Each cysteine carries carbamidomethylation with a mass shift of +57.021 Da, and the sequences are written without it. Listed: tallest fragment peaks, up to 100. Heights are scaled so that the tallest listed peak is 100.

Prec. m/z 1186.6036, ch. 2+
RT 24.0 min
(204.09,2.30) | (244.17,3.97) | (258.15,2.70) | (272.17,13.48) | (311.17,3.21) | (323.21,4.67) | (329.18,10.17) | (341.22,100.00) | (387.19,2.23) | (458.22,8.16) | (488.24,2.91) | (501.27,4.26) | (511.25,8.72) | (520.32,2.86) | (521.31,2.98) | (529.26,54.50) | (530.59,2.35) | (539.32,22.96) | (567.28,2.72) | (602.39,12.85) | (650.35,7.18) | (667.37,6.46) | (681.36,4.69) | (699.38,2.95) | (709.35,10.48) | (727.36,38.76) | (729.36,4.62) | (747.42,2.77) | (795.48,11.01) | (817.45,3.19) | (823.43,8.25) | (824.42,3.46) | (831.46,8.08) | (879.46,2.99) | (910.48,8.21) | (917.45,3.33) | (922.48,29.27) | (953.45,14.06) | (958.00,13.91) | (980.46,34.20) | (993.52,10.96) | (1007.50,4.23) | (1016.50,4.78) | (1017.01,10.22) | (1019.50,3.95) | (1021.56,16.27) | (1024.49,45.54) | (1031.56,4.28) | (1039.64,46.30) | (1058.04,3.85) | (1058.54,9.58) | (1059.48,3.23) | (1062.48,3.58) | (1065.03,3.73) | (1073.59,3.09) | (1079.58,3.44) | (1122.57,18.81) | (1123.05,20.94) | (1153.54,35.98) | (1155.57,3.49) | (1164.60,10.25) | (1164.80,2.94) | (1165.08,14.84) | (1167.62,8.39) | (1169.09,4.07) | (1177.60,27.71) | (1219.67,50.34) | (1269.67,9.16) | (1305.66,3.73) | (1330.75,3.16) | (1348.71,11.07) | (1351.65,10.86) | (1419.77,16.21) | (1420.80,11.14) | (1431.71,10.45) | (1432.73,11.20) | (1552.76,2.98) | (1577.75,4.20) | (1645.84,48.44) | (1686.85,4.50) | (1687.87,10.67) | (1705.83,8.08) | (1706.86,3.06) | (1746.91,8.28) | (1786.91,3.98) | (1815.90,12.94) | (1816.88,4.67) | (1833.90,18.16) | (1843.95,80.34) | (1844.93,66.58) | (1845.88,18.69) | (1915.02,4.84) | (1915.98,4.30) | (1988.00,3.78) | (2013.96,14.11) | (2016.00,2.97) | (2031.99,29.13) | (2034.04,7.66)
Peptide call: KEEAAPTPEAEPTPEKQPTPPK [0.99]
Mods: none
Monoisotopic mass: 2371.1907 Da
Error: +0.8 ppm
Species: Nasonia vitripennis
Peak assignments: y2 at 244.17, b2 at 258.15, y3-H2O at 323.21, y3 at 341.22, b3 at 387.19, b4 at 458.22, a5 at 501.27, b5-H2O at 511.25, y5-H2O at 521.31, b5 at 529.26, y5 at 539.32, y6-NH3 at 650.35, y6 at 667.37, int PTPEKQ at 681.36, b7-H2O at 709.35, b7 at 727.36, y7 at 795.48, y15++ at 823.43, b8 at 824.42, b17++ at 917.45, y17++ at 922.48, b9 at 953.45, y18++ at 958.00, y19++ at 993.52, b19-H2O++ at 1007.50, b19++ at 1016.50, b19++ iso1 at 1017.01, y9 at 1021.56, b10 at 1024.49, y20++ at 1058.04, y20++ iso1 at 1058.54, b20++ at 1065.03, y21++ at 1122.57, b11 at 1153.54, precursor-H2O++ at 1177.60, y11 at 1219.67, y12 at 1348.71, b13 at 1351.65, y13 at 1419.77, b15 at 1577.75, y15 at 1645.84, b16 at 1705.83, y16 at 1746.91, b17-H2O at 1815.90, b17-NH3 at 1816.88, b17 at 1833.90, y17 at 1843.95, y18 at 1915.02, b19-H2O at 2013.96, b19 at 2031.99

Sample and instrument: The sample material stems from Nasonia vitripennis. Digest: trypsin. Mass spectrometer used: Q Exactive HF.